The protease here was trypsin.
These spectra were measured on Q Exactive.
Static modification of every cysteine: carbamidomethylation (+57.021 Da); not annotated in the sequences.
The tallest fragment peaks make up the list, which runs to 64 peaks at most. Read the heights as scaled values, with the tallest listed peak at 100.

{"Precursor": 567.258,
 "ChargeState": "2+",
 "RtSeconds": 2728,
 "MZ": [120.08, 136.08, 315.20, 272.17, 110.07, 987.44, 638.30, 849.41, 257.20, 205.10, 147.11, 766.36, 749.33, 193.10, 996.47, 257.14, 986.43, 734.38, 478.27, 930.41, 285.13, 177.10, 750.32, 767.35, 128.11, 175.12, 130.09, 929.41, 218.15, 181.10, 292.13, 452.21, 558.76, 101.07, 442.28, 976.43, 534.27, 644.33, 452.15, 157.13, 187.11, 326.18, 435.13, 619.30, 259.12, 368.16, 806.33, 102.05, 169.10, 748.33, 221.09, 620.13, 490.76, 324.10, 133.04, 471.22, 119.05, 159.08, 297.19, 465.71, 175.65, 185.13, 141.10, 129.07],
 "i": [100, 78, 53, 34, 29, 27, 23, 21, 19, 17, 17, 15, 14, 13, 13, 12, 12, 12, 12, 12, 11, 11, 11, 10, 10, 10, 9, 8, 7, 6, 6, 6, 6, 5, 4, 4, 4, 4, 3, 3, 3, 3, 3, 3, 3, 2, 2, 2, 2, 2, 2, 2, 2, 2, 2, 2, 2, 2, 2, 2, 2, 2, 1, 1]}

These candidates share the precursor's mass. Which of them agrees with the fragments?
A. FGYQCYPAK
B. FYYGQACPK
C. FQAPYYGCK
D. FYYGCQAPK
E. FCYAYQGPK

Chosen: A (FGYQCYPAK). How many b and y ions does each candidate match? 10 for A, 2 for B, 2 for C, 3 for D and 2 for E.

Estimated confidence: 99%
Fragment annotation: 101.07: imm(Q), 120.08: imm(F), 130.09: y1-NH3, 133.04: imm(C(cam)), 136.08: imm(Y), 141.10: PA-CO internal, 147.11: y1, 169.10: PA internal, 177.10: a2, 193.10: GY-CO internal, 205.10: b2, 218.15: y2, 221.09: GY internal, 292.13: YQ internal, 297.19: y3-H2O, 315.20: y3, 324.10: CY internal, 368.16: b3, 478.27: y4, 638.30: y5, 749.33: y6-NH3, 766.36: y6, 929.41: y7, 986.43: y8